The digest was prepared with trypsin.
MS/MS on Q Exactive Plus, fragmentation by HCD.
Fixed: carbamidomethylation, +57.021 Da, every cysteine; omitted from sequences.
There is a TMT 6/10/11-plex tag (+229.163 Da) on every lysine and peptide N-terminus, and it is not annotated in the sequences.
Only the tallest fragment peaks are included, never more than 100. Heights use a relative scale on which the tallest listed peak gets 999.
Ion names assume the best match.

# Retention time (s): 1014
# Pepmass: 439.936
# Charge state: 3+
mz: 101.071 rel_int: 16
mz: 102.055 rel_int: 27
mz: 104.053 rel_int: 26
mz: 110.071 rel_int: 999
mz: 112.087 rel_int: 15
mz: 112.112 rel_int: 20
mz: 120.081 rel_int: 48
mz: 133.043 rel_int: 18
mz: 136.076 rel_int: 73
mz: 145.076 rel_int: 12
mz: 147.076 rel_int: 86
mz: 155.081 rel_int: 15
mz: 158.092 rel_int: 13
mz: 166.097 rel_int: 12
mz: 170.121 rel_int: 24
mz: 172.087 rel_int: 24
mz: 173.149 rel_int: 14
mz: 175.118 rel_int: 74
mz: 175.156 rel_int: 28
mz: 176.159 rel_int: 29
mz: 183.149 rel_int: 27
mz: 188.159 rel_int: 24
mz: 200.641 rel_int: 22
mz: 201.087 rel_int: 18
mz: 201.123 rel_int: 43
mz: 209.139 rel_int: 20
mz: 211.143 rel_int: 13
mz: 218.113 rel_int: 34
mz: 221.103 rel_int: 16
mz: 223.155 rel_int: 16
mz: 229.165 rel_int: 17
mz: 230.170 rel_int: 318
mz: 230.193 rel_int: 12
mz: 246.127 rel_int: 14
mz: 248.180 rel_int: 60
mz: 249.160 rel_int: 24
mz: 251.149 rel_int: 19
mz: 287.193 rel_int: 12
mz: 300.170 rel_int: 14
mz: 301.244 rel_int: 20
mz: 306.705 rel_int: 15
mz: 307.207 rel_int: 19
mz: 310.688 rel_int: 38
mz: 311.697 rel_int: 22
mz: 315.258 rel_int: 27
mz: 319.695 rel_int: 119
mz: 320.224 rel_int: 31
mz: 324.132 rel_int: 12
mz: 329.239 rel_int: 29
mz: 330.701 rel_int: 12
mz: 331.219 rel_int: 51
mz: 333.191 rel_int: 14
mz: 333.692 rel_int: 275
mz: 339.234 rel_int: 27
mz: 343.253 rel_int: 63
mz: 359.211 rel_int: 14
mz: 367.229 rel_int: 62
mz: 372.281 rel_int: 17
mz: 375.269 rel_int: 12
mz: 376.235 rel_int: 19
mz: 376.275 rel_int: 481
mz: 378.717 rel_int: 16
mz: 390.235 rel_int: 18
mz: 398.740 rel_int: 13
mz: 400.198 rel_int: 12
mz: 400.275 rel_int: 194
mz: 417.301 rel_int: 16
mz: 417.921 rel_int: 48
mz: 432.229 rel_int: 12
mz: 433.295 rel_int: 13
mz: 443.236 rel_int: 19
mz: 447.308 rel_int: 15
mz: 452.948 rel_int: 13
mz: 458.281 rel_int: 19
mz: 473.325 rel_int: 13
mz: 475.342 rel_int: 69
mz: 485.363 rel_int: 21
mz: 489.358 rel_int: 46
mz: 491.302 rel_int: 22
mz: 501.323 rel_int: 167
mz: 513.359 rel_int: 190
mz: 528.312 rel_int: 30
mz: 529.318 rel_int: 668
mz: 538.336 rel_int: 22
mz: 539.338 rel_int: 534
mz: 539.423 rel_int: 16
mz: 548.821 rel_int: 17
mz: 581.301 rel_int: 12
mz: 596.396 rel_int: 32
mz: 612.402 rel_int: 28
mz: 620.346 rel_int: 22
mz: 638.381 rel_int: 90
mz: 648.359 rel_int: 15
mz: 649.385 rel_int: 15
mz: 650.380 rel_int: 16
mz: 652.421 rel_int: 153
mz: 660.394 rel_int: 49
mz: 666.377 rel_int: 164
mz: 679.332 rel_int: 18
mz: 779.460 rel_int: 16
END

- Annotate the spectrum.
  Imm-E (102.055), Imm-H (110.071), Imm-Y (136.076), int(HL-CO) (223.155), tag ion (230.170), int(HL) (251.149), a1 (315.258), int(GEH) (324.132), b4 2+ (333.692), b1 (343.253), a2 (372.281), y1 (376.275), b5 2+ (390.235), b2 (400.275), a3 (501.323), b3 (529.318), y2 (539.338), a4 (638.381), b4-H2O (648.359), y3 (652.421), b4 (666.377), b5 (779.460)

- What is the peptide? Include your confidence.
  LGEHLYK
Reliability: secure